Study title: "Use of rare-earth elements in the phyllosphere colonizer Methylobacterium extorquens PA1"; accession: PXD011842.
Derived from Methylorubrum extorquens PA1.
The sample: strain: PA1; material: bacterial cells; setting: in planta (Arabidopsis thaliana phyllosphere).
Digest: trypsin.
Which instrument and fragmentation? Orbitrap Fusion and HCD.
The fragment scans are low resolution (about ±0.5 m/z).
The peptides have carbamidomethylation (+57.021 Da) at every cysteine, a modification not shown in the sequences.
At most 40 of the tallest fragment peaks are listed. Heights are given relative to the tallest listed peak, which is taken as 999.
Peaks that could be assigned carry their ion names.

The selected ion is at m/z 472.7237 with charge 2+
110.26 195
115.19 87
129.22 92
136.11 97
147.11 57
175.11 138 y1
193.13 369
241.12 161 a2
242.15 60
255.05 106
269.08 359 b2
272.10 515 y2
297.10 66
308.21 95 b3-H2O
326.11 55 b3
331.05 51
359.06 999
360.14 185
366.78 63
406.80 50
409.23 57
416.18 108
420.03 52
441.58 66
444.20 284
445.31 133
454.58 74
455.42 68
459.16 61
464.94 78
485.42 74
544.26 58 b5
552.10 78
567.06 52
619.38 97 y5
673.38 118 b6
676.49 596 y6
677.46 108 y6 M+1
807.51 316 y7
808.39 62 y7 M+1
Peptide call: HMGFAEPR
Confidence in the match: 0.99
Mods: none | Formula: C41H61N13O11S | Calculated mass: 943.4334 Da | Matched intensity: 42% | From protein: Holliday junction branch migration complex subunit RuvB (ruvB, A0A1S1P2T6) | Residues: 331-338 | Observed mass: 943.433 Da | Order taken from the database: F4-A5